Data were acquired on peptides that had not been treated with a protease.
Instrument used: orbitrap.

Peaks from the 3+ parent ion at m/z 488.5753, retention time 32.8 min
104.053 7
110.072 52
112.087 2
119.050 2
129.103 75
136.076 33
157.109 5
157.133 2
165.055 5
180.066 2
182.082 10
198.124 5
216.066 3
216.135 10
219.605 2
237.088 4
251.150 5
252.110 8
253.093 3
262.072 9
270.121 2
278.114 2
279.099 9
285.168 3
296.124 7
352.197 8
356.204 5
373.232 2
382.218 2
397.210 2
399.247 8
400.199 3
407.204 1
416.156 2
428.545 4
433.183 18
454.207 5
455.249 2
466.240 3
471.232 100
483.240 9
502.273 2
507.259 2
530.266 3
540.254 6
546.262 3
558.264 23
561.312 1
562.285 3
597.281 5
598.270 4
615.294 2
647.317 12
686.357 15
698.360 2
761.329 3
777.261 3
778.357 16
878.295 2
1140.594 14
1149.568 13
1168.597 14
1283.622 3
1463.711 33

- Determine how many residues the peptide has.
  Residues: 12.

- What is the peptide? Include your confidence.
  RQADSKMTLHNY [very high, 99%]

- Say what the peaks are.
  471.232: b(4); 110.072: Imm-H; 136.076: Imm-Y; 1463.711: p; 558.264: b(5); 433.183: y(3); 778.357: y(6); 686.357: b(6); 1168.597: b(10); 1140.594: a(10); 647.317: y(5); 216.135: internal SK; 182.082: y(1); 483.240: internal MTLH; 279.099: y(2)-NH3; 252.110: internal HN; 352.197: internal TLH; 296.124: y(2); 104.053: Imm-M; 540.254: b(5)-H2O; 251.150: internal LH; 454.207: b(4)-NH3; 198.124: internal SK-H2O; 356.204: b(3); 530.266: a(5); 466.240: internal TLHN; 400.199: b(7)-H2O++; 761.329: y(6)-NH3; 285.168: b(2); 546.262: y(4); 416.156: y(3)-NH3; 278.114: y(2)-H2O; 112.087: Imm-R-NH3; 507.259: b(9)-H2O++